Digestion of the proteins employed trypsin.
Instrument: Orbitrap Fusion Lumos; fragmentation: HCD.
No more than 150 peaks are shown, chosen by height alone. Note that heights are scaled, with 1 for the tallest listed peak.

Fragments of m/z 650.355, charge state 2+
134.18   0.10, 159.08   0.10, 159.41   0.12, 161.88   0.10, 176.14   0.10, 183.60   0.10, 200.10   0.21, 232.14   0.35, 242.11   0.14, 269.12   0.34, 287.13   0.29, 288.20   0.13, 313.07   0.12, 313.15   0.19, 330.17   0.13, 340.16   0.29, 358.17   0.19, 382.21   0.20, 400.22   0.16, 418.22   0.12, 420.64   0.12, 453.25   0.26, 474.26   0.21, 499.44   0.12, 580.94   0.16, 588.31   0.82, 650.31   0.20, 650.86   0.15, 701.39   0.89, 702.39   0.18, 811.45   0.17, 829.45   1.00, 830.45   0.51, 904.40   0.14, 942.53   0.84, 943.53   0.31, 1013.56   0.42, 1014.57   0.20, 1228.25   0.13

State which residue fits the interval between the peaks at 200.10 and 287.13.
The separation is 87.03, consistent with serine (S) at residue mass 87.03.

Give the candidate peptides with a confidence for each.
{"GAASALQLNEIGR": "99%"}

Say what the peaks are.
232.14  y2+
474.26  y4+
588.31  y5+
701.39  y6+
829.45  y7+
942.53  y8+
1013.56  y9+
200.10  b3+
287.13  b4+
358.17  b5+
811.45  y7-H2O+
269.12  b4-H2O+
340.16  b5-H2O+
453.25  b6-H2O+
330.17  a5+
159.08  internal AS
400.22  internal SALQ
702.39  y6+ isotope
830.45  y7+ isotope
943.53  y8+ isotope
1014.57  y9+ isotope

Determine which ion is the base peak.
The peak at m/z 829.45 is y7+: the last 7 residues (QLNEIGR), charge 1+.

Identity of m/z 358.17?
The peak at m/z 358.17 is b5+: the first 5 residues (GAASA), charge 1+.

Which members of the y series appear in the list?
y2, y4, y5, y6, y7, y8 and y9.